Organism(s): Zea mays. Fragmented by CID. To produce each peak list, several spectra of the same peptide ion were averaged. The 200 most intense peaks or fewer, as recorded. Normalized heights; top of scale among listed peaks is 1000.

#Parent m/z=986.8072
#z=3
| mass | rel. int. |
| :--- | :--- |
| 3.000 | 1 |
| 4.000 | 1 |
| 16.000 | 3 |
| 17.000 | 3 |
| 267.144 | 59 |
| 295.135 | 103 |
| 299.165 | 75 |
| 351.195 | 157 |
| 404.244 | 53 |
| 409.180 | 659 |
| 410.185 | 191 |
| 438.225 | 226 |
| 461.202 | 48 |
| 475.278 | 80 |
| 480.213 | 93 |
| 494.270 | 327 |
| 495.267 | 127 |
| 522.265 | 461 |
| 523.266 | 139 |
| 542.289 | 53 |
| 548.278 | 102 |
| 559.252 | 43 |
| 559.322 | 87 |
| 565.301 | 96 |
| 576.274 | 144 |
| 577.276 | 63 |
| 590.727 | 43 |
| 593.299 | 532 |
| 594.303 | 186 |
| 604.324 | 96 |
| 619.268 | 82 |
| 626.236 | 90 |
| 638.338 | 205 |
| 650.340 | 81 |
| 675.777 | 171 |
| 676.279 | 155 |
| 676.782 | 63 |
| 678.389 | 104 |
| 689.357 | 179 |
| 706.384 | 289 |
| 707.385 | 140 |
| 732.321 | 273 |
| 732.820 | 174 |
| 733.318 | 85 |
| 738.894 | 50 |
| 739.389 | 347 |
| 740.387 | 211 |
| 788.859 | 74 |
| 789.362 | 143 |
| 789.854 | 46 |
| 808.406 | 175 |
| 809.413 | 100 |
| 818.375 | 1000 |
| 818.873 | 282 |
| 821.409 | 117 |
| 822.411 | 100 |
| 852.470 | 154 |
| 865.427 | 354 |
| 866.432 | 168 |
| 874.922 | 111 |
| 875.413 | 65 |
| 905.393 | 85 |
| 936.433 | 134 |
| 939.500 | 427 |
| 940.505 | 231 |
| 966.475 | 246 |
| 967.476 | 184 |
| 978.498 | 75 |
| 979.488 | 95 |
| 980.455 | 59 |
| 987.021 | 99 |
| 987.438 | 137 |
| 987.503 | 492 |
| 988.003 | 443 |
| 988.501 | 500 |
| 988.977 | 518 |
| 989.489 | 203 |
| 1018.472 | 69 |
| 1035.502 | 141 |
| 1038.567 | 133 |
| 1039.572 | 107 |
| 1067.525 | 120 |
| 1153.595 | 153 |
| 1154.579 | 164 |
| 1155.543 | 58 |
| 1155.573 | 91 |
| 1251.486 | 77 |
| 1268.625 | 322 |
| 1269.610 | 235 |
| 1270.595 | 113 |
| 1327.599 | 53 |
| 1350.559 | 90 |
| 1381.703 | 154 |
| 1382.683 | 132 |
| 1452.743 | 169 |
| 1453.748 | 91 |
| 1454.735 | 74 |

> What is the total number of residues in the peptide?
Residues: 29.

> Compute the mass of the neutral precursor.
A neutral mass of 2957.400 Da follows from (m/z − 1.00728) × 3.

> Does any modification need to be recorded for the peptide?
Yes, this peptide carries deamidation on N1 and carbamidomethylation on C11.

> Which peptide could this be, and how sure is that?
{"N[+0.9840]MITGTSQADC[+57.0215]AVLIIDSTTGGFEAGISK": "98%"}

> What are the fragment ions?
mz,ion
404.244,y4
475.278,y5
604.324,y6
808.406,y8
865.427,y9
966.475,y10
1067.525,y11
1154.579,y12
1269.610,y13
1382.683,y14
461.202,b4
619.268,b6
905.393,b9
1251.486,b12
1350.559,b13
739.389,y15-H2O++
1018.472,y20-H2O++
809.413,y8 M+1
866.432,y9 M+1
967.476,y10 M+1
1155.573,y12 M+1
1270.595,y13 M+1

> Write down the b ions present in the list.
b4, b6, b9, b12 and b13.

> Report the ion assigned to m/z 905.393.
Identity of m/z 905.393: b9 - the first 9 residues (NMITGTSQA), charge 1+.